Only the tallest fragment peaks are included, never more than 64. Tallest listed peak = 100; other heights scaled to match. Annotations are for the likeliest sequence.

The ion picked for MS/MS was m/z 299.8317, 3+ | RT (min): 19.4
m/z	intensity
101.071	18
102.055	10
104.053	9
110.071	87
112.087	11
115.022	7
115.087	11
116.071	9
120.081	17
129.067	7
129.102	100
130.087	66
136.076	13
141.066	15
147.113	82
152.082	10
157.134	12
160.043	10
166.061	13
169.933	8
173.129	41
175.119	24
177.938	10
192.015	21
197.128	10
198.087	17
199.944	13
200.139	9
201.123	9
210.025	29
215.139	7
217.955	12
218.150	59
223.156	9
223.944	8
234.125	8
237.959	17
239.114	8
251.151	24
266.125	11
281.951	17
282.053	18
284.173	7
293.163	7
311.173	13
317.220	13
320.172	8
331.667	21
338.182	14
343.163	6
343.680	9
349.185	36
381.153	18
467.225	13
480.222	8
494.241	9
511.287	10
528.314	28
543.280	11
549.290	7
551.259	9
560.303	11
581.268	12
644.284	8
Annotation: 147.113: y1 +K, 218.150: y2 +A, 317.220: y3 +V, 560.303: y5 +QD, 349.185: y6^2+ +H, 201.123: b2 +SL, 338.182: b3 +H, 581.268: b5 +QD, 129.102: y1-H2O, 130.087: y1-NH3, 200.139: y2-H2O, 543.280: y5-NH3, 320.172: b3-H2O, 331.667: b6-H2O^2+, 173.129: a2, 343.163: int QDV, 381.153: int HQD, 480.222: int HQDV, 101.071: Q immonium, 110.071: H immonium
Candidates:
- SLHQDVAK (confident, 99%)
Chemical formula: C38H64N12O13
Monoisotopic mass: 896.4716 Da
Error: +1.9 ppm
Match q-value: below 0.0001

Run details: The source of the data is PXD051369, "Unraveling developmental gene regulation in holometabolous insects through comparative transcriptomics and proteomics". Organism of origin: Bombyx mori. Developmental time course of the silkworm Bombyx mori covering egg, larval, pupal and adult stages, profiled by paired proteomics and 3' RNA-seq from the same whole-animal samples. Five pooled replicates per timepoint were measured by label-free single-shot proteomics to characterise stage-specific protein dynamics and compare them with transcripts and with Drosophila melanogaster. Sample details: material: whole animal; time: pupa, day 3 post-pupation; stage: pupa. Digestion was done with trypsin. Instrument used: Orbitrap Exploris 480. Fragmentation used: HCD.